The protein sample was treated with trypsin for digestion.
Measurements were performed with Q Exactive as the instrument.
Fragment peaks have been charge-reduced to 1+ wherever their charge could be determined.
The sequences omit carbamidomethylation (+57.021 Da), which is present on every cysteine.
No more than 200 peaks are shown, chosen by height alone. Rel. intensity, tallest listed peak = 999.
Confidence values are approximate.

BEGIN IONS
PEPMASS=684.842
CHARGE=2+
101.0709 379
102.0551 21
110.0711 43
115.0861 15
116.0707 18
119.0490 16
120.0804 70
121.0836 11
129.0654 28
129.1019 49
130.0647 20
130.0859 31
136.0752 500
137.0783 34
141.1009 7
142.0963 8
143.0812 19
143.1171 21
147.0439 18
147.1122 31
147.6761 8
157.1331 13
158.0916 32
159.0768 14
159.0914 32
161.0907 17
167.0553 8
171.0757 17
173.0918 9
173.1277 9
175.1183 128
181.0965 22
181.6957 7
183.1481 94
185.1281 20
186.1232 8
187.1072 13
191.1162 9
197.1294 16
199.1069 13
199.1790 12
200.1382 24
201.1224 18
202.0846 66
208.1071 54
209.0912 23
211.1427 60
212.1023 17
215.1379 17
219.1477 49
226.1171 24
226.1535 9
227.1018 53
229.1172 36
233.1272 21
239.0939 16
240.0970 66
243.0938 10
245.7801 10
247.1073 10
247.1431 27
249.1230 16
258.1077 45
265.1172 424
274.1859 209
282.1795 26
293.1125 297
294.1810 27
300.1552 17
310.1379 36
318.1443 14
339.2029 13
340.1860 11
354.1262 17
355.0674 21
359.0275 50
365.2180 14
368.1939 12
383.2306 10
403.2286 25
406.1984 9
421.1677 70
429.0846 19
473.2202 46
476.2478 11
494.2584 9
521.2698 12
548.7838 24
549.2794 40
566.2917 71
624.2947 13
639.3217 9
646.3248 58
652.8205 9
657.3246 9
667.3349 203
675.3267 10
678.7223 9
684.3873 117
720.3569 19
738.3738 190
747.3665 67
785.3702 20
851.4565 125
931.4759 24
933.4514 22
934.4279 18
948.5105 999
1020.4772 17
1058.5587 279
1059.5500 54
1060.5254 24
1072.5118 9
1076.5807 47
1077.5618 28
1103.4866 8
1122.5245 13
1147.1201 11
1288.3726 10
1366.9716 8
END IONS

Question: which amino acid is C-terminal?
Arginine (R).

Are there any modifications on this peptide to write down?
None.

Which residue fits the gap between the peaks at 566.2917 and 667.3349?
Taking the difference yields 101.0432, in agreement with threonine (T), residue mass 101.0477.

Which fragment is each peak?
101.07 (imm(Q)), 102.06 (imm(E)), 136.08 (imm(Y)), 137.08 (imm(Y) isotope), 157.13 (int. LA-CO), 158.09 (y1-NH3), 173.09 (int. AT), 175.12 (y1), 183.15 (int. PL-CO), 185.13 (int. LA), 201.12 (int. EV-CO), 211.14 (int. PL), 226.12 (int. QP), 229.12 (int. EV), 240.10 (int. EQ-H2O), 258.11 (int. EQ), 265.12 (a2), 274.19 (y2), 282.18 (int. PLA), 293.11 (b2), 339.20 (int. QPL), 403.23 (y3), 421.17 (b3), 566.29 (y4), 667.33 (y5), 675.33 (int. PLATYE), 720.36 (y6-H2O), 738.37 (y6), 785.37 (b7-H2O), 851.46 (y7), 931.48 (y8-NH3), 948.51 (y8), 1058.56 (y9-H2O), 1076.58 (y9)

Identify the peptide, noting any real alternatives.
YEQPLATYEVR (near certain, 99%)

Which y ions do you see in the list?
y1, y2, y3, y4, y5, y6, y7, y8 and y9.

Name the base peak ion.
Identity of m/z 948.5105: y8 - the last 8 residues (PLATYEVR), charge 1+.

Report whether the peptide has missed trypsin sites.
None present.